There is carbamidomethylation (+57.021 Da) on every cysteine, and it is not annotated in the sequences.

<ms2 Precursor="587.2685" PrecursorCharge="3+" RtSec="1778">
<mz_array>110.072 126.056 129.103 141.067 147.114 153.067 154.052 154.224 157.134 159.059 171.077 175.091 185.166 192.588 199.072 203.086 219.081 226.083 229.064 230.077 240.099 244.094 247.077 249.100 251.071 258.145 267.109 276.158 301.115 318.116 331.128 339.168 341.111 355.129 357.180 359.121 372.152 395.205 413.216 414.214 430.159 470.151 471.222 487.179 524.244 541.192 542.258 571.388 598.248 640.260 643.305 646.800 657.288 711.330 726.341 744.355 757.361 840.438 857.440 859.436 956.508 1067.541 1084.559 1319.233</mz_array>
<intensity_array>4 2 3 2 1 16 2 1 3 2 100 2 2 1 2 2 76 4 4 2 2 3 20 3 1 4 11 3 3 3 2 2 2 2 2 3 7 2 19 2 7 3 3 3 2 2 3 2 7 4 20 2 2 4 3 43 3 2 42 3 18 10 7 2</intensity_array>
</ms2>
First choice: DMADNEQVLTTEHEK (prob. 0.99)
PTMs: none
Elemental formula: C71H114N20O30S
Mass error: +6.0 ppm
Precursor neutral mass: 1758.784 Da
Order not shown by the fragments: D1-M2, D4-E6
Peak labels:
110.072: imm. H
129.103: y1-H2O
147.114: y1
175.091: internal MA-CO
203.086: internal MA
219.081: a2
226.083: internal NE-H2O
229.064: b2-H2O
230.077: internal DN
244.094: internal NE
247.077: b2
249.100: internal EH-H2O
258.145: y2-H2O
267.109: internal EH
276.158: y2
301.115: internal ADN
318.116: b3
339.168: internal EQV-H2O
341.111: internal DNE-H2O
357.180: internal EQV
359.121: internal DNE
372.152: internal NEQ
395.205: y3-H2O
413.216: y3
430.159: internal ADNE
471.222: internal NEQV
487.179: internal DNEQ
524.244: y4-H2O
542.258: y4
643.305: y5
726.341: y6-H2O
744.355: y6
757.361: y13++
857.440: y7
956.508: y8
1067.541: y9-NH3
1084.559: y9

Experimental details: The material is from Homo sapiens. The fragments were produced by HCD.